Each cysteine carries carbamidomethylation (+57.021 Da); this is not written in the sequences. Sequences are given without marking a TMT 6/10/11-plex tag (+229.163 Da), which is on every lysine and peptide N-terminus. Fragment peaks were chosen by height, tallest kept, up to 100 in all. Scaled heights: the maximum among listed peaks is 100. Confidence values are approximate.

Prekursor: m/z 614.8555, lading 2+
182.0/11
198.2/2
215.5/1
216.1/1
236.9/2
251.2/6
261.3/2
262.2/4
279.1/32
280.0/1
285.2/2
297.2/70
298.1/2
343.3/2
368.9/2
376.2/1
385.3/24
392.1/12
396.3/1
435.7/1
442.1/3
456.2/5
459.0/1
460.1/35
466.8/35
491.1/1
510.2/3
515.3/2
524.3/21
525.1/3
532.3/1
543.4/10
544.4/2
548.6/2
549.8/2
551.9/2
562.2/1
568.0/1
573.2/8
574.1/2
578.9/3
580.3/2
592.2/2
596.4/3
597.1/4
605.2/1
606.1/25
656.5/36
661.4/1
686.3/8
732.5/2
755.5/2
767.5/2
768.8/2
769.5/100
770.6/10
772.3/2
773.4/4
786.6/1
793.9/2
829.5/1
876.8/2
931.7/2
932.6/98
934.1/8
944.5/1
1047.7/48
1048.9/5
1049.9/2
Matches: {"ILSLLYDY": "99%"}
PTMs: only the fixed ones; Elemental formula: C57[13C]4H94N9[15N]O16; Calculated mass: 1227.6954 Da; Precursor mass error: +0.9 ppm; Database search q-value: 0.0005; From protein: Uncharacterized protein (PAPYR_7483, A0ABQ8UD57); Taxon: Paratrimastix pyriformis
Peak labels:
b5 769.5
b6 932.6
y2 297.2
b7 1047.7
b4 656.5
y3 460.1
y2-18 279.1
parent-18^2 606.1
y1 182.0
b3 543.4
b5 isotope 770.6
y4 573.2
y5 686.3
b2 456.2
y6 773.4
y3-18 442.1
b3 isotope 544.4
y4 isotope 574.1

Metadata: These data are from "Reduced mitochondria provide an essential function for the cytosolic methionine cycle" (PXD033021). This one is from Paratrimastix pyriformis. Protein cleavage by trypsin. Measured on Orbitrap Fusion (CID). MS2 resolution: low (0.5 m/z tolerance).